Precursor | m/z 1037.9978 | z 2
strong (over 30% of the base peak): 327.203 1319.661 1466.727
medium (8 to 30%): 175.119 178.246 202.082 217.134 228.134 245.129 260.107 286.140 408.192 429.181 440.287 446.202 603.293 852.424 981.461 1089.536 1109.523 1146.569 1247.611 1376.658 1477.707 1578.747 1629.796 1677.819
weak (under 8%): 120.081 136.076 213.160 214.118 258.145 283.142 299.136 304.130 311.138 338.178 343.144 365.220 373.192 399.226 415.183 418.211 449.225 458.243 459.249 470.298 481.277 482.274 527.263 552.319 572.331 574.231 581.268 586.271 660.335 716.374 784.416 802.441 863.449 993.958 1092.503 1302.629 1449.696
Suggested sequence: SNPFYFPIQENGETIYR
Match confidence: 0.99
Molecular formula: C96H135N23O29
Calculated monoisotopic mass: 2073.9796 Da
Mass error: +0.7 ppm
Bonds covered: 11 of 16
Assignments: 175.119 -> y1 | 338.178 -> y2 | 552.319 -> y4 | 852.424 -> y7 | 981.461 -> y8 | 1109.523 -> y9 | 1319.661 -> y11 | 660.335 -> y11^2+ | 1466.727 -> y12 | 1629.796 -> y13 | 202.082 -> b2 | 299.136 -> b3 | 446.202 -> b4 | 1092.503 -> y9-NH3 | 603.293 -> y10-NH3^2+ | 1302.629 -> y11-NH3 | 1449.696 -> y12-NH3 | 429.181 -> b4-NH3 | 418.211 -> a4 | 408.192 -> internal PFY | 120.081 -> F immonium | 136.076 -> Y immonium

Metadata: The sample analysed here came from Moorella thermoacetica ATCC 39073. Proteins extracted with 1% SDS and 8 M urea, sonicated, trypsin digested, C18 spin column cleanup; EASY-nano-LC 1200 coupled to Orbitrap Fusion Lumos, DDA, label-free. The enzyme used for digestion was trypsin. Spectra were acquired by HCD fragmentation; the instrument was Orbitrap Fusion Lumos.